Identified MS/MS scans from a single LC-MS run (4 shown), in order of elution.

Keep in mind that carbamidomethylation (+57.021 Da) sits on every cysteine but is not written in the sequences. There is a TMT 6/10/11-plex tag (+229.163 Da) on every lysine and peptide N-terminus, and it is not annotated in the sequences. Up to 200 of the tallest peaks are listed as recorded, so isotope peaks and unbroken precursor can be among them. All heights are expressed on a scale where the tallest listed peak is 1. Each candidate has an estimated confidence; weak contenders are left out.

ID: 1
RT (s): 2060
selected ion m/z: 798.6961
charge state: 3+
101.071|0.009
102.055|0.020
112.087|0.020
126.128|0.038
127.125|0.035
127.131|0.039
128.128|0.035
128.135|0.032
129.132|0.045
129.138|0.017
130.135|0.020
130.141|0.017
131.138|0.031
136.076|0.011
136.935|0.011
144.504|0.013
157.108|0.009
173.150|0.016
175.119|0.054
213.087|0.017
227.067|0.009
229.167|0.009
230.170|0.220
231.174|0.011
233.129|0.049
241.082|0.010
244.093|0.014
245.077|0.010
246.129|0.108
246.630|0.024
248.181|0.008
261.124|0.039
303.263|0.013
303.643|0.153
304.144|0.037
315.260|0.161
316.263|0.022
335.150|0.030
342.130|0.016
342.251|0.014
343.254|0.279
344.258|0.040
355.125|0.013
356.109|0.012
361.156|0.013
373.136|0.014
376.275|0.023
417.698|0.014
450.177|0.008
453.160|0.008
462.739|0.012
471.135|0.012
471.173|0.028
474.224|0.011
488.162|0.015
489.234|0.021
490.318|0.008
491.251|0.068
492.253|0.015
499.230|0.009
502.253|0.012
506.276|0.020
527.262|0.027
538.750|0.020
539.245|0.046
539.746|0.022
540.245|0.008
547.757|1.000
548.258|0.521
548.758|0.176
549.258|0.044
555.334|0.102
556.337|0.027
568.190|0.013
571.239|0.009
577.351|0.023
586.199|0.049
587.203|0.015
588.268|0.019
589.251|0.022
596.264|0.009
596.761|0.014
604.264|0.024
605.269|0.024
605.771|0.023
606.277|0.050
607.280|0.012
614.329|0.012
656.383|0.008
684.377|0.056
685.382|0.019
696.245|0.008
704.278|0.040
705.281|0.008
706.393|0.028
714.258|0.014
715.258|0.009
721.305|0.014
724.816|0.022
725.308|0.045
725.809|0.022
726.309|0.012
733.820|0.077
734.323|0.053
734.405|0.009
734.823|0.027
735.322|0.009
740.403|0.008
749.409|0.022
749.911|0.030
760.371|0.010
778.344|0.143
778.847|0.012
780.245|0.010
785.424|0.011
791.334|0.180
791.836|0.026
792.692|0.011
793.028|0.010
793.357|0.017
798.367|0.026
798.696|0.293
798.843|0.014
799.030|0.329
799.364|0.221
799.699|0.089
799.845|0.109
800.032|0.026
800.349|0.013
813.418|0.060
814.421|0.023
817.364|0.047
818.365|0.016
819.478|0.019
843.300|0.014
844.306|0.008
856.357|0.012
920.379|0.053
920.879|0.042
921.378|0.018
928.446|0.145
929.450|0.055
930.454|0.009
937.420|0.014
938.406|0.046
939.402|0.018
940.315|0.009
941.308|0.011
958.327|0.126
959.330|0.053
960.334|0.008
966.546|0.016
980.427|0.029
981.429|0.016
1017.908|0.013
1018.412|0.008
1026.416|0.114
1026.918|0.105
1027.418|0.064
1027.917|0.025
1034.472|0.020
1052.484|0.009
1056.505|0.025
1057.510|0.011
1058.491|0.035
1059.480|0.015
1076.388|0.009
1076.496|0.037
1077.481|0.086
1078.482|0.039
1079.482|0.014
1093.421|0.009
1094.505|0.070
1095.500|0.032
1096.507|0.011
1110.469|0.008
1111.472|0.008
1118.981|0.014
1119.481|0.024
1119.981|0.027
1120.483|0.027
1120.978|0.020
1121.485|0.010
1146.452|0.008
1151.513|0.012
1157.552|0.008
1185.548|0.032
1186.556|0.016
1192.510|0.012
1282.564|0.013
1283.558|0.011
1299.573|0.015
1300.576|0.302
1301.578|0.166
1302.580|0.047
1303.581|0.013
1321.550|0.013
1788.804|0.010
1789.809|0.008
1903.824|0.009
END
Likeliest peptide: IPDEEDQEDPYLN(+0.98)DRCR, probability 99%
Fragment ions: 101.071 = immonium Q; 102.055 = immonium E; 112.087 = immonium R-17; 126.128 = reporter; 127.125 = reporter; 127.131 = reporter; 128.128 = reporter; 128.135 = reporter; 129.132 = reporter; 129.138 = reporter; 130.135 = reporter; 130.141 = reporter; 131.138 = reporter; 136.076 = immonium Y; 157.108 = y1-18; 175.119 = y1; 213.087 = internal PD; 227.067 = internal DE-18; 230.170 = tag ion; 231.174 = tag ion iso1; 233.129 = internal PY-28; 244.093 = internal DQ; 245.077 = internal DE; 246.129 = y3^2; 246.630 = y3^2 iso1; 261.124 = internal PY; 303.643 = y4^2; 304.144 = y4^2 iso1; 315.260 = a1; 316.263 = a1 iso1; 335.150 = y2; 342.130 = internal PDE; 343.254 = b1; 344.258 = b1 iso1; 355.125 = internal EDQ-18; 361.156 = y5^2; 373.136 = internal EDQ; 417.698 = y6^2; 471.173 = internal PDEE; 474.224 = y3-17; 488.162 = internal DQED; 489.234 = internal DPYL; 491.251 = y3; 492.253 = y3 iso1; 499.230 = y7^2; 538.750 = y8-18^2; 539.245 = y8-17^2; 539.746 = y8-17^2 iso1; 540.245 = y8-17^2 iso2; 547.757 = y8^2; 548.258 = y8^2 iso1; 548.758 = y8^2 iso2; 549.258 = y8^2 iso3; 555.334 = b3; 556.337 = b3 iso1; 586.199 = internal PDEED; 587.203 = internal PDEED iso1; 588.268 = y4-18; 589.251 = y4-17; 596.264 = y9-18^2; 596.761 = y9-17^2; 604.264 = internal PYLN(+0.98)D; 606.277 = y4; 607.280 = y4 iso1; 656.383 = a4; 684.377 = b4; 685.382 = b4 iso1; 704.278 = y5-17; 705.281 = y5-17 iso1; 714.258 = internal PDEEDQ; 715.258 = internal PDEEDQ iso1; 721.305 = y5; 724.816 = y11-18^2; 725.308 = y11-17^2; 725.809 = y11-17^2 iso1; 726.309 = y11-17^2 iso2; 733.820 = y11^2; 734.323 = y11^2 iso1; 734.823 = y11^2 iso2; 735.322 = y11^2 iso3; 785.424 = a5; 791.334 = y12^2; 791.836 = y12^2 iso1; 792.692 = p-18^3; 793.028 = p-18^3 iso1; 793.357 = p-18^3 iso2; 798.696 = p^3; 799.030 = p^3 iso1; 799.364 = p^3 iso2; 799.699 = p^3 iso3; 813.418 = b5; 814.421 = b5 iso1; 817.364 = y6-17; 818.365 = y6-17 iso1; 920.379 = y14^2; 920.879 = y14^2 iso1; 921.378 = y14^2 iso2; 928.446 = b6; 929.450 = b6 iso1; 930.454 = b6 iso2; 980.427 = y7-17; 981.429 = y7-17 iso1; 1017.908 = y16-17^2; 1018.412 = y16-17^2 iso1; 1026.416 = y16^2; 1026.918 = y16^2 iso1; 1027.418 = y16^2 iso2; 1027.917 = y16^2 iso3; 1056.505 = b7; 1057.510 = b7 iso1; 1076.496 = y8-18; 1077.481 = y8-17; 1078.482 = y8-17 iso1; 1079.482 = y8-17 iso2; 1094.505 = y8; 1095.500 = y8 iso1; 1096.507 = y8 iso2; 1157.552 = a8; 1185.548 = b8; 1186.556 = b8 iso1; 1192.510 = y9-17; 1282.564 = b9-18; 1283.558 = b9-18 iso1; 1300.576 = b9; 1301.578 = b9 iso1; 1302.580 = b9 iso2; 1303.581 = b9 iso3; 1321.550 = y10-17; 1788.804 = b13; 1789.809 = b13 iso1; 1903.824 = b14

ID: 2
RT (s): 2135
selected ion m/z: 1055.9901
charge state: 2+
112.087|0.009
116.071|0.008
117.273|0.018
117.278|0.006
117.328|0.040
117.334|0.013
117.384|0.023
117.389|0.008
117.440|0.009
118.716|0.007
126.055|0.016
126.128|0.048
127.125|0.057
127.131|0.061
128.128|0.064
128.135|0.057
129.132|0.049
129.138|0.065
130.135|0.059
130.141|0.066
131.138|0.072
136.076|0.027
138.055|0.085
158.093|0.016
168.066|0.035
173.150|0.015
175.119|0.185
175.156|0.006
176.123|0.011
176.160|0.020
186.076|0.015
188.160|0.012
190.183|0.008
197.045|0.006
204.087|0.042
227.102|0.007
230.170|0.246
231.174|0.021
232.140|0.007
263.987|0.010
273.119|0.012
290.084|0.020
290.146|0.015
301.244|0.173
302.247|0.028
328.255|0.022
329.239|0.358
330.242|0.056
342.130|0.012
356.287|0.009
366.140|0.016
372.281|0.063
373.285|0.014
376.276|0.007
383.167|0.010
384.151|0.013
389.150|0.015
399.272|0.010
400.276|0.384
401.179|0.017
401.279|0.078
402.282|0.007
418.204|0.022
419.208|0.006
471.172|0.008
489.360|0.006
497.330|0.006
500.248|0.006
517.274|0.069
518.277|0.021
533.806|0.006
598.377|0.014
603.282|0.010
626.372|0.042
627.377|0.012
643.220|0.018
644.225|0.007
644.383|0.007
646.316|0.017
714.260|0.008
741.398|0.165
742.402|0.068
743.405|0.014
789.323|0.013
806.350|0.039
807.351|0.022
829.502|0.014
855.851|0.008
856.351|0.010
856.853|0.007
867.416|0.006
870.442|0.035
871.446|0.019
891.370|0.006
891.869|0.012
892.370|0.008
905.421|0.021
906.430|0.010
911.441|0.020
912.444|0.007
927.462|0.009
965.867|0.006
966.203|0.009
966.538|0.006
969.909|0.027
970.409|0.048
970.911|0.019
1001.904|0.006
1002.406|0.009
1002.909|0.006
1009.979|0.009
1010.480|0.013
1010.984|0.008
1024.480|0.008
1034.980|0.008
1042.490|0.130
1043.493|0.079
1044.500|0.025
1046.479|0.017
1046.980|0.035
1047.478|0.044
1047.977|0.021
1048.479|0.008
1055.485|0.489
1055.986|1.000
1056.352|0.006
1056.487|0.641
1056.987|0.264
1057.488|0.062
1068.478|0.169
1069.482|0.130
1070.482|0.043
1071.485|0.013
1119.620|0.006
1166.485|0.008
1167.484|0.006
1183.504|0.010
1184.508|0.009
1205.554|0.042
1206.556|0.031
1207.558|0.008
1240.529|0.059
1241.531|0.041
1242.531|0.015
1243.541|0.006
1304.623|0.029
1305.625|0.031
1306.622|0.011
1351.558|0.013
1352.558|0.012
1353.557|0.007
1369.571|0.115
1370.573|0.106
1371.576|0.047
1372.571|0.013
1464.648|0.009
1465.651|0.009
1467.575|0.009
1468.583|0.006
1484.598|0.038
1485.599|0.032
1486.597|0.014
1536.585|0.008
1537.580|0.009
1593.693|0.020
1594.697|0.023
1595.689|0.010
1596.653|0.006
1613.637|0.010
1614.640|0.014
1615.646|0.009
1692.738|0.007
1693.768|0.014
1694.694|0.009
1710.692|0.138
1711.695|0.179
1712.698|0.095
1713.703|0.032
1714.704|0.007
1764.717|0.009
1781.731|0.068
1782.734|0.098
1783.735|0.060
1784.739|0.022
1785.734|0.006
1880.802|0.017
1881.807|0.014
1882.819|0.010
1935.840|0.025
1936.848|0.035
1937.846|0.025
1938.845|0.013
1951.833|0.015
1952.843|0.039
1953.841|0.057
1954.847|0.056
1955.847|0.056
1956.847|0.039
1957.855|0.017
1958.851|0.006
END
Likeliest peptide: VAPEDEGDYVCEVQDR as its M+1 isotope, probability 99%
Fragment ions: 112.087 = immonium R-17; 126.128 = reporter; 127.125 = reporter; 127.131 = reporter; 128.128 = reporter; 128.135 = reporter; 129.132 = reporter; 129.138 = reporter; 130.135 = reporter; 130.141 = reporter; 131.138 = reporter; 136.076 = immonium Y; 158.093 = y1-17; 175.119 = y1; 176.123 = y1 iso1; 227.102 = internal PE; 230.170 = tag ion; 231.174 = tag ion iso1; 273.119 = y2-17; 290.146 = y2; 301.244 = a1; 302.247 = a1 iso1; 329.239 = b1; 330.242 = b1 iso1; 342.130 = internal PED; 372.281 = a2; 373.285 = a2 iso1; 389.150 = internal VCE; 400.276 = b2; 401.179 = y3-17; 401.279 = b2 iso1; 402.282 = b2 iso2; 418.204 = y3; 419.208 = y3 iso1; 471.172 = internal PEDE; 497.330 = b3; 500.248 = y4-17; 517.274 = y4; 518.277 = y4 iso1; 598.377 = a4; 626.372 = b4; 627.377 = b4 iso1; 643.220 = internal PEDEGD; 644.225 = internal PEDEGD iso1; 646.316 = y5; 741.398 = b5; 742.402 = b5 iso1; 743.405 = b5 iso2; 789.323 = y6-17; 806.350 = y6; 807.351 = y6 iso1; 855.851 = y14^2; 856.351 = y14^2 iso1; 856.853 = y14^2 iso2; 870.442 = b6; 871.446 = b6 iso1; 891.370 = y15^2; 891.869 = y15^2 iso1; 892.370 = y15^2 iso2; 905.421 = y7; 906.430 = y7 iso1; 927.462 = b7; 1024.480 = b8-18; 1042.490 = b8; 1043.493 = b8 iso1; 1044.500 = b8 iso2; 1046.479 = p-18^2; 1046.980 = p-17^2; 1047.478 = p-17^2 iso1; 1047.977 = p-17^2 iso2; 1048.479 = p-17^2 iso3; 1055.485 = p^2; 1055.986 = p^2 iso1; 1056.487 = p^2 iso2; 1056.987 = p^2 iso3; 1068.478 = y8; 1069.482 = y8 iso1; 1070.482 = y8 iso2; 1071.485 = y8 iso3; 1166.485 = y9-17; 1167.484 = y9-17 iso1; 1183.504 = y9; 1184.508 = y9 iso1; 1205.554 = b9; 1206.556 = b9 iso1; 1207.558 = b9 iso2; 1240.529 = y10; 1241.531 = y10 iso1; 1242.531 = y10 iso2; 1243.541 = y10 iso3; 1304.623 = b10; 1305.625 = b10 iso1; 1306.622 = b10 iso2; 1351.558 = y11-18; 1352.558 = y11-18 iso1; 1353.557 = y11-18 iso2; 1369.571 = y11; 1370.573 = y11 iso1; 1371.576 = y11 iso2; 1372.571 = y11 iso3; 1464.648 = b11; 1465.651 = b11 iso1; 1467.575 = y12-17; 1468.583 = y12-17 iso1; 1484.598 = y12; 1485.599 = y12 iso1; 1486.597 = y12 iso2; 1593.693 = b12; 1594.697 = b12 iso1; 1595.689 = b12 iso2; 1613.637 = y13; 1614.640 = y13 iso1; 1615.646 = y13 iso2; 1710.692 = y14; 1711.695 = y14 iso1; 1712.698 = y14 iso2; 1713.703 = y14 iso3; 1764.717 = y15-17; 1781.731 = y15; 1782.734 = y15 iso1; 1783.735 = y15 iso2; 1784.739 = y15 iso3; 1935.840 = b15; 1936.848 = b15 iso1; 1937.846 = b15 iso2; 1938.845 = b15 iso3

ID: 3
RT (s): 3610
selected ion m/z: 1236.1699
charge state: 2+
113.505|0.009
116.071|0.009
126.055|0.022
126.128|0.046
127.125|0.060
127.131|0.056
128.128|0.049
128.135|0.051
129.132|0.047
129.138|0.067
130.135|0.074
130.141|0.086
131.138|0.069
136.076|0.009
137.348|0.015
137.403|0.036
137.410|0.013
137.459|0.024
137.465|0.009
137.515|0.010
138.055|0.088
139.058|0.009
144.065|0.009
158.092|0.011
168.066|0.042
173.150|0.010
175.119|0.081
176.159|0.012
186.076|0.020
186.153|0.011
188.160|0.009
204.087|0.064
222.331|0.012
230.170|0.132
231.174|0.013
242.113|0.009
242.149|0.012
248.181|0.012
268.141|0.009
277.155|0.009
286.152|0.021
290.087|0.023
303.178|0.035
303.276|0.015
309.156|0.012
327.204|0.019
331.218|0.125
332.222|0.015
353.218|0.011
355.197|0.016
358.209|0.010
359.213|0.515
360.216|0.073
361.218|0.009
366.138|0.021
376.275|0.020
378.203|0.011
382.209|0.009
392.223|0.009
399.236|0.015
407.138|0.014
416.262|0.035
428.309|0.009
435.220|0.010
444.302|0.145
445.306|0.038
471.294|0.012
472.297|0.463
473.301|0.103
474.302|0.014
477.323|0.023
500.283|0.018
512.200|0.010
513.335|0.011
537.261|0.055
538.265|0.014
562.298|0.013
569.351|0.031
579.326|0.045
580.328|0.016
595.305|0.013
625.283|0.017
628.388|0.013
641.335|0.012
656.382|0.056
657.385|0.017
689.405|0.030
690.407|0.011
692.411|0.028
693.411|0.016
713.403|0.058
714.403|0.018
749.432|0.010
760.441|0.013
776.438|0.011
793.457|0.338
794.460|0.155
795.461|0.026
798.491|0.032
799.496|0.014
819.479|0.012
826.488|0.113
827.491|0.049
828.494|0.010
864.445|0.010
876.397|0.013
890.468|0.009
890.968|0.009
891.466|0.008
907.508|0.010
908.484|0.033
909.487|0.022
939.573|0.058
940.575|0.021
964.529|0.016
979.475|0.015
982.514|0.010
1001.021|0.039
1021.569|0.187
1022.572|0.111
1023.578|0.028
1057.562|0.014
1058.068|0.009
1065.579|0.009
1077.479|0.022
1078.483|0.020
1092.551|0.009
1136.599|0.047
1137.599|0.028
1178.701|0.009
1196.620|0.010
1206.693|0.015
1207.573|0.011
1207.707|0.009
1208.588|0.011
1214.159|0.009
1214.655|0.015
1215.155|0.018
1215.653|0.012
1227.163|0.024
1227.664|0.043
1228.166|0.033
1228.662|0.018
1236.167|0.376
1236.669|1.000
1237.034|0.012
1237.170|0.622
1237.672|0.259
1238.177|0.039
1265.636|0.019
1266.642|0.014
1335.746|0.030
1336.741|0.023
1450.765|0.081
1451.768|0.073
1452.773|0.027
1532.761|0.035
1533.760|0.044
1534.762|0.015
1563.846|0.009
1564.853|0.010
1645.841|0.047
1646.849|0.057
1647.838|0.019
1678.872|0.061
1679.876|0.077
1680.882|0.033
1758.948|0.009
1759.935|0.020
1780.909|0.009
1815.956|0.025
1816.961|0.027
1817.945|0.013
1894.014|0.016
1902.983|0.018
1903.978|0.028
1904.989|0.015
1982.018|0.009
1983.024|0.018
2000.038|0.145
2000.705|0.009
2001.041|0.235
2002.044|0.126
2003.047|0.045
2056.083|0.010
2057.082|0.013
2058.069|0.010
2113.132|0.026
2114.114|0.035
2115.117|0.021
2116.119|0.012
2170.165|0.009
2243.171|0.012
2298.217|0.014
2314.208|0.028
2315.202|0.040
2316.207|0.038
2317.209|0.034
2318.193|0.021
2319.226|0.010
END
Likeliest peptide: ELPSGLLD(-18.01)GLEDLDTLYLQR, probability 85%
Fragment ions: 126.128 = reporter; 127.125 = reporter; 127.131 = reporter; 128.128 = reporter; 128.135 = reporter; 129.132 = reporter; 129.138 = reporter; 130.135 = reporter; 130.141 = reporter; 131.138 = reporter; 136.076 = immonium Y; 158.092 = y1-17; 175.119 = y1; 230.170 = tag ion; 231.174 = tag ion iso1; 242.113 = internal PSG; 242.149 = internal LQ; 277.155 = internal LY; 286.152 = y2-17; 303.178 = y2; 331.218 = a1; 332.222 = a1 iso1; 355.197 = internal LPSG; 359.213 = b1; 360.216 = b1 iso1; 361.218 = b1 iso2; 378.203 = internal TLY; 399.236 = y3-17; 416.262 = y3; 444.302 = a2; 445.306 = a2 iso1; 472.297 = b2; 473.301 = b2 iso1; 474.302 = b2 iso2; 562.298 = y4-17; 569.351 = b3; 579.326 = y4; 580.328 = y4 iso1; 628.388 = a4; 656.382 = b4; 657.385 = b4 iso1; 692.411 = y5; 693.411 = y5 iso1; 713.403 = b5; 714.403 = b5 iso1; 776.438 = y6-17; 793.457 = y6; 794.460 = y6 iso1; 795.461 = y6 iso2; 798.491 = a6; 799.496 = a6 iso1; 826.488 = b6; 827.491 = b6 iso1; 828.494 = b6 iso2; 890.468 = y7-18; 891.466 = y7-18 iso1; 908.484 = y7; 909.487 = y7 iso1; 939.573 = b7; 940.575 = b7 iso1; 1021.569 = y8; 1022.572 = y8 iso1; 1023.578 = y8 iso2; 1136.599 = y9; 1137.599 = y9 iso1; 1178.701 = a10; 1206.693 = b10; 1227.163 = p-18^2; 1227.664 = p-17^2; 1228.166 = p-17^2 iso1; 1228.662 = p-17^2 iso2; 1236.167 = p^2; 1236.669 = p^2 iso1; 1237.170 = p^2 iso2; 1237.672 = p^2 iso3; 1265.636 = y10; 1266.642 = y10 iso1; 1335.746 = b11; 1336.741 = b11 iso1; 1450.765 = b12; 1451.768 = b12 iso1; 1452.773 = b12 iso2; 1532.761 = y13; 1533.760 = y13 iso1; 1534.762 = y13 iso2; 1563.846 = b13; 1564.853 = b13 iso1; 1645.841 = y14; 1646.849 = y14 iso1; 1678.872 = b14; 1679.876 = b14 iso1; 1680.882 = b14 iso2; 1815.956 = y16; 1816.961 = y16 iso1; 1902.983 = y17; 1903.978 = y17 iso1; 1904.989 = y17 iso2; 1982.018 = y18-18; 1983.024 = y18-17; 2000.038 = y18; 2001.041 = y18 iso1; 2002.044 = y18 iso2; 2003.047 = y18 iso3; 2056.083 = b17; 2057.082 = b17 iso1; 2058.069 = b17 iso2; 2113.132 = y19

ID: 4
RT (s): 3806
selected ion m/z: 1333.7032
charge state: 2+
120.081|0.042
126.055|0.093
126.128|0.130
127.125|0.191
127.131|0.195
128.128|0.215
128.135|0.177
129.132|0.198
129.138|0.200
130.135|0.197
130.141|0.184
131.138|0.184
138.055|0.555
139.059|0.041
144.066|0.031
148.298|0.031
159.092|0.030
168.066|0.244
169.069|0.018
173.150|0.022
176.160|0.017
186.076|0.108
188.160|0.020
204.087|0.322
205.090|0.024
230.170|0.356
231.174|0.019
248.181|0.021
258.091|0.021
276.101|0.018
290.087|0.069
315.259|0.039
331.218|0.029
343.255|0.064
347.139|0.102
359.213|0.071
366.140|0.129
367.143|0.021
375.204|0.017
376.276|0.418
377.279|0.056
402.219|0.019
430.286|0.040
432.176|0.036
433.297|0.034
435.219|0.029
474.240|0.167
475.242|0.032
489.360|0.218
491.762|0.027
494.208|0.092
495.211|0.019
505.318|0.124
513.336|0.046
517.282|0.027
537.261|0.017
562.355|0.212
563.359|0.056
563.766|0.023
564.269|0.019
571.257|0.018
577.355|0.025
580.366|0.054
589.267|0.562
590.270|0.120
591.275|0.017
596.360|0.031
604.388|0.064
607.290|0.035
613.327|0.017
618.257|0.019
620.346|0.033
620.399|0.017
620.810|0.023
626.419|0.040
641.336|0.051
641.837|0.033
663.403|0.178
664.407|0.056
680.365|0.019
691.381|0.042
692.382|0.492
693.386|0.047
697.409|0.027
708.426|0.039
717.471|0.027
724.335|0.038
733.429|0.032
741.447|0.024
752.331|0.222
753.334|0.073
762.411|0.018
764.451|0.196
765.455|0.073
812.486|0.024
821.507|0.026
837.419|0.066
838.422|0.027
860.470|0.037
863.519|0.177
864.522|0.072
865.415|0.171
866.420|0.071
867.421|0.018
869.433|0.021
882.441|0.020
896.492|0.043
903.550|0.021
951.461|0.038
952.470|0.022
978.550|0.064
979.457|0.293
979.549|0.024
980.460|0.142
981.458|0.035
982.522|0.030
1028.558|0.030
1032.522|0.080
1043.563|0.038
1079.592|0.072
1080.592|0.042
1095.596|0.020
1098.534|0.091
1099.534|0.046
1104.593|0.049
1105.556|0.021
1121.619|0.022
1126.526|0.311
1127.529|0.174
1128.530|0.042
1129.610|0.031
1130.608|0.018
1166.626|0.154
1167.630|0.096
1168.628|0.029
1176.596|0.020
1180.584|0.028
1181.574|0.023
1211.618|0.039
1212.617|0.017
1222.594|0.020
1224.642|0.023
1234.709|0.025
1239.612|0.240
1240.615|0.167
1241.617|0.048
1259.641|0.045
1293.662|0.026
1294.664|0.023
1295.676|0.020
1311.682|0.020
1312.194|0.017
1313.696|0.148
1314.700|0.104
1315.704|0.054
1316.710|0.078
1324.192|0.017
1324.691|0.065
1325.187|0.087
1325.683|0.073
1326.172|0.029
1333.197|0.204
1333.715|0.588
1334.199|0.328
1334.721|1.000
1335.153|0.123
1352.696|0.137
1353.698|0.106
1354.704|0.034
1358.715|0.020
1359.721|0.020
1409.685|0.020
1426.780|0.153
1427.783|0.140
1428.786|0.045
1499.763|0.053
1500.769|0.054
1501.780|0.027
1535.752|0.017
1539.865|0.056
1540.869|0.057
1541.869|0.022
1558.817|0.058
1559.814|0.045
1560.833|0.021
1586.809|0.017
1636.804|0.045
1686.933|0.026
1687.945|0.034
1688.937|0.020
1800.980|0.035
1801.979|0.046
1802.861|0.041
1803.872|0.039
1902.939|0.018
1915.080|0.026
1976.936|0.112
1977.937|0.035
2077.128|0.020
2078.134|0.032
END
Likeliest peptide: EDDYLNFILFSTDVTTWK as its M+1 isotope, probability 99%
Fragment ions: 120.081 = immonium F; 126.128 = reporter; 127.125 = reporter; 127.131 = reporter; 128.128 = reporter; 128.135 = reporter; 129.132 = reporter; 129.138 = reporter; 130.135 = reporter; 130.141 = reporter; 131.138 = reporter; 159.092 = immonium W; 230.170 = tag ion; 231.174 = tag ion iso1; 331.218 = a1; 359.213 = b1; 375.204 = internal LNF; 376.276 = y1; 377.279 = y1 iso1; 474.240 = b2; 475.242 = b2 iso1; 562.355 = y2; 563.359 = y2 iso1; 571.257 = b3-18; 589.267 = b3; 590.270 = b3 iso1; 591.275 = b3 iso2; 663.403 = y3; 664.407 = y3 iso1; 724.335 = a4; 752.331 = b4; 753.334 = b4 iso1; 764.451 = y4; 765.455 = y4 iso1; 837.419 = a5; 838.422 = a5 iso1; 863.519 = y5; 864.522 = y5 iso1; 865.415 = b5; 866.420 = b5 iso1; 867.421 = b5 iso2; 951.461 = a6; 952.470 = a6 iso1; 978.550 = y6; 979.457 = b6; 979.549 = y6 iso1; 980.460 = b6 iso1; 981.458 = b6 iso2; 1079.592 = y7; 1080.592 = y7 iso1; 1098.534 = a7; 1099.534 = a7 iso1; 1126.526 = b7; 1127.529 = b7 iso1; 1128.530 = b7 iso2; 1166.626 = y8; 1167.630 = y8 iso1; 1168.628 = y8 iso2; 1211.618 = a8; 1212.617 = a8 iso1; 1222.594 = b8-17; 1239.612 = b8; 1240.615 = b8 iso1; 1241.617 = b8 iso2; 1313.696 = y9; 1314.700 = y9 iso1; 1315.704 = y9 iso2; 1316.710 = y9 iso3; 1324.192 = p-18^2; 1324.691 = p-17^2; 1325.187 = p-17^2 iso1; 1325.683 = p-17^2 iso2; 1333.197 = p^2; 1352.696 = b9; 1353.698 = b9 iso1; 1354.704 = b9 iso2; 1426.780 = y10; 1427.783 = y10 iso1; 1428.786 = y10 iso2; 1499.763 = b10; 1500.769 = b10 iso1; 1501.780 = b10 iso2; 1539.865 = y11; 1540.869 = y11 iso1; 1541.869 = y11 iso2; 1586.809 = b11; 1686.933 = y12; 1687.945 = y12 iso1; 1688.937 = y12 iso2; 1800.980 = y13; 1801.979 = y13 iso1; 1802.861 = b13; 1803.872 = b13 iso1; 2077.128 = y15; 2078.134 = y15 iso1

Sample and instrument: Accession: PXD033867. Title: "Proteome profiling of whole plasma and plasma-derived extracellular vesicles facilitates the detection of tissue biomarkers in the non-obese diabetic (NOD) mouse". The biological material was derived from Mus musculus. Proteins were cut into peptides with trypsin. The peptide ions were fragmented by HCD; the mass spectrometer was Q Exactive HF.